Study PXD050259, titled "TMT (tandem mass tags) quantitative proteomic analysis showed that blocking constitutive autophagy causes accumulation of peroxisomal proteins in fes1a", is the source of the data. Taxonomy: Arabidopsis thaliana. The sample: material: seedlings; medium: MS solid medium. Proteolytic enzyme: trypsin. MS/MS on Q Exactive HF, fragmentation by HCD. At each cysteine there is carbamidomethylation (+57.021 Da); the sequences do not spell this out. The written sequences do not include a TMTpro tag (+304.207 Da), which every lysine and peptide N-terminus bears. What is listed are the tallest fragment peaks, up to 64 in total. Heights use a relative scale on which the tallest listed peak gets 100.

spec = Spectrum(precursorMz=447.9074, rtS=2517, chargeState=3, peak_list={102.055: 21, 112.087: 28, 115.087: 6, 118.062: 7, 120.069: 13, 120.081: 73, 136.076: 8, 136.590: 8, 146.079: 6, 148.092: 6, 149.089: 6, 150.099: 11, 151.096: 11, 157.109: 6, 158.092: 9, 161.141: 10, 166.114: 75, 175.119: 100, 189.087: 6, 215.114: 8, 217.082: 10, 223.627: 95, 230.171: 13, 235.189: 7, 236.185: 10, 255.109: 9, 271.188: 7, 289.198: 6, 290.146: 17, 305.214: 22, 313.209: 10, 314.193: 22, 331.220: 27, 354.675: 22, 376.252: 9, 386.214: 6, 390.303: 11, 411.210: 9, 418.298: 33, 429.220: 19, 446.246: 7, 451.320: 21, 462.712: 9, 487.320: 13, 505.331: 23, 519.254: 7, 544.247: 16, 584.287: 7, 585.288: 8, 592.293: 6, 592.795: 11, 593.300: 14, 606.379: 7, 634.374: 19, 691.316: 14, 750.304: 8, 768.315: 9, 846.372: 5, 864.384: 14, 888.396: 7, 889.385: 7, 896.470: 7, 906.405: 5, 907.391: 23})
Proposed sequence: LSEFDDRR, 0.99
Modified residues: only the fixed ones
Molecular formula: C51[13C]7H93N15[15N]2O19
Monoisotopic mass: 1340.7009 Da
Precursor mass error: -0.4 ppm
Backbone bonds with an ion: 6 of 7
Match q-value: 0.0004
Labelled peaks: 102.055 = imm(E) | 112.087 = imm(R-NH3) | 120.081 = imm(F) | 157.109 = y1-H2O | 158.092 = y1-NH3 | 166.114 = y2(2+) | 175.119 = y1 | 189.087 = int SE-CO | 215.114 = y3-NH3(2+) | 217.082 = int SE | 223.627 = y3(2+) | 305.214 = tag ion | 313.209 = y2-H2O | 314.193 = y2-NH3 | 331.220 = y2 | 354.675 = y5(2+) | 390.303 = a1 | 418.298 = b1 | 429.220 = y3-NH3 | 446.246 = y3 | 462.712 = y7(2+) | 487.320 = b2-H2O | 505.331 = b2 | 544.247 = y4-NH3 | 606.379 = a3 | 634.374 = b3 | 691.316 = y5-NH3 | 896.470 = b5 | 906.405 = y7-H2O | 907.391 = y7-NH3